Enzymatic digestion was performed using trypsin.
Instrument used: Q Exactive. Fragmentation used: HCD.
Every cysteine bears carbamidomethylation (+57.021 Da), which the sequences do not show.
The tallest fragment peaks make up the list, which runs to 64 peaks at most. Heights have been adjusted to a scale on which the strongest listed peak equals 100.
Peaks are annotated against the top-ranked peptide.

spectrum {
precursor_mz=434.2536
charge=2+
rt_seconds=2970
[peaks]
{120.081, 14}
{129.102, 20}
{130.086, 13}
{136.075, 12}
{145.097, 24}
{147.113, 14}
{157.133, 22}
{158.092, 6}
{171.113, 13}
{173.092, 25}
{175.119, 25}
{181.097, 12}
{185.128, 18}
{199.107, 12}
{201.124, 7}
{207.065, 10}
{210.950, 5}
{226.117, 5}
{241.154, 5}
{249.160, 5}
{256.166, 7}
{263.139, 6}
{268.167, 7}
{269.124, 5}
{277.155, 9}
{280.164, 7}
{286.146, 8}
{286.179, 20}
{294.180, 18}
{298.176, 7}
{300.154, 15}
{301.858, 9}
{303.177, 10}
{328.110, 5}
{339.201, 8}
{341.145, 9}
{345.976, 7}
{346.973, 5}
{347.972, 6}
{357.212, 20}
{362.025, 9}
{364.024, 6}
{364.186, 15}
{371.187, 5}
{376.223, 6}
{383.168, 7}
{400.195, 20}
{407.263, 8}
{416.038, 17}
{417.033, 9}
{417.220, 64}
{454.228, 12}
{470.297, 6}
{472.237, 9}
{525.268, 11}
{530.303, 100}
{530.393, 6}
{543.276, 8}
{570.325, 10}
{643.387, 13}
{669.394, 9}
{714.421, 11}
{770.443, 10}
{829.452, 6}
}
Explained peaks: 147.113: y1 +K, 294.180: y2 +F, 407.263: y3 +L, 570.325: y4 +Y, 669.394: y5 +V, 770.443: y6 +T, 199.107: b2 +PT, 298.176: b3 +V, 129.102: y1-H2O, 130.086: y1-NH3, 277.155: y2-NH3, 181.097: b2-H2O, 280.164: b3-H2O, 171.113: a2, 364.186: int. TVY, 376.223: int. VYL, 120.081: imm. F, 136.075: imm. Y
First choice: PTVYLFK
Assignment confidence: confident, 99%
Error: +2.8 ppm
Matched intensity: 25%
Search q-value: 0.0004
Termini: one end was not made by the enzyme
Order not fixed by the main ion series: none